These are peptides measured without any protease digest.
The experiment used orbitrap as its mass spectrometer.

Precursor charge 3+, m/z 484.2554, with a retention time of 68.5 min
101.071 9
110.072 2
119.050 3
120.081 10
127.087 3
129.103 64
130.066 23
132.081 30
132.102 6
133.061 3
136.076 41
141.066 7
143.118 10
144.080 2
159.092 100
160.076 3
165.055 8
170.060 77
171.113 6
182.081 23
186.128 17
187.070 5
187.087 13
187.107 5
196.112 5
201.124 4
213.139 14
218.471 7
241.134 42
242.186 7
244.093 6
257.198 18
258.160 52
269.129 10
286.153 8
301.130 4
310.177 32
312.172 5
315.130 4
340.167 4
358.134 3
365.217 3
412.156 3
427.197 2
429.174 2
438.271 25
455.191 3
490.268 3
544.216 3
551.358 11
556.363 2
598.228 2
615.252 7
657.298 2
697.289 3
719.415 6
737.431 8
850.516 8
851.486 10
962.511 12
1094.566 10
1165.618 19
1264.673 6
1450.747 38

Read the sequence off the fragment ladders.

From precursor m/z 484.2554 and charge 3+, the neutral mass comes to 1449.744 Da.

y ions read from the C-terminal end; the starting point is water plus a proton (19.018):
y1 182.081: +163.063 = Y
y2 310.177: +128.096 = K
y3 438.271: +128.094 = K
y4 551.358: +113.087 = L/I
y5 737.431: +186.073 = W
y6 851.486: +114.055 = N
y8 1094.566: +243.080 = a gap that could be D + Q, or E + N
y9 1165.618: +71.052 = A
y10 1264.673: +99.055 = V
Gap from the last y ion to MH+: 186.08 = W

Putting the steps together: WVA<gap 243.080>NWLKKY. This is not a full sequence. Mass does not tell L from I, so L stands for either.

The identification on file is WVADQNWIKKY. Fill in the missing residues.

DQ accounts for the 243.080 gap (calc. 243.086).
Whole peptide: calculated 1449.740 Da, measured 1449.744.

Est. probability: 99%
Labelled peaks: {"159.092": "imm. W", "258.160": "a2", "136.076": "imm. Y", "1450.747": "precursor", "310.177": "y2", "438.271": "y3", "182.081": "y1", "1165.618": "y9", "257.198": "internal-KK", "962.511": "y7-NH3", "551.358": "y4", "143.118": "internal-VA-CO", "1094.566": "y8", "851.486": "y6", "101.071": "imm. Q", "286.153": "b2", "737.431": "y5", "242.186": "internal-IK", "171.113": "internal-VA", "244.093": "internal-DQ", "1264.673": "y10", "187.070": "internal-AD", "315.130": "internal-ADQ", "301.130": "internal-NW", "490.268": "y7^2+", "697.289": "b6-NH3", "544.216": "internal-DQNW", "358.134": "internal-DQN", "429.174": "internal-ADQN", "556.363": "internal-WIKK"}